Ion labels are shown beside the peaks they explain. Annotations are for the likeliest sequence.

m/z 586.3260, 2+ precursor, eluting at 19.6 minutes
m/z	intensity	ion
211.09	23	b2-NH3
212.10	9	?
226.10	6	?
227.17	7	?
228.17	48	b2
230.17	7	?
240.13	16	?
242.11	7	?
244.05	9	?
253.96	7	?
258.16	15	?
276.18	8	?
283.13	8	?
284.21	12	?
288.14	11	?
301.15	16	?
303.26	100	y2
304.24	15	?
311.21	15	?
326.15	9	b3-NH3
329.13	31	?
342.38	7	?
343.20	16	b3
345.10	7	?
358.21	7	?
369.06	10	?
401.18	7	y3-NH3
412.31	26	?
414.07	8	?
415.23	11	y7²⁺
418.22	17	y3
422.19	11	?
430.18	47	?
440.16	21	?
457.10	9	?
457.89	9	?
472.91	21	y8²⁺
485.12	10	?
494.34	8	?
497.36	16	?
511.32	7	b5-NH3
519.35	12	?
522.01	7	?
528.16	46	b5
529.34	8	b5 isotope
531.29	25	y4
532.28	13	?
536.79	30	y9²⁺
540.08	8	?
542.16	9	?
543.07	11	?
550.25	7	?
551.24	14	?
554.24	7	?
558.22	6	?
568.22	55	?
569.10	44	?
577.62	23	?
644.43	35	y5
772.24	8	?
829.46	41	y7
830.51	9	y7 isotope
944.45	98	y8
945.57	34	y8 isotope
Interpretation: VQDGQIIDKR (confident, 99%)
Modified residues: none
Matched intensity: 49%
Bond coverage: 7 of 9

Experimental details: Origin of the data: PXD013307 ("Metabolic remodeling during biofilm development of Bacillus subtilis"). The sample was taken from Bacillus subtilis subsp. subtilis NCIB 3610 = ATCC 6051 = DSM 10. Conditions of this sample: strain: NCIB 3610; material: pellicle biofilm cells; time: 32 h. The digest was prepared with trypsin. Fragmentation by HCD. Fragments were measured at unit resolution, so match them within 0.5 m/z.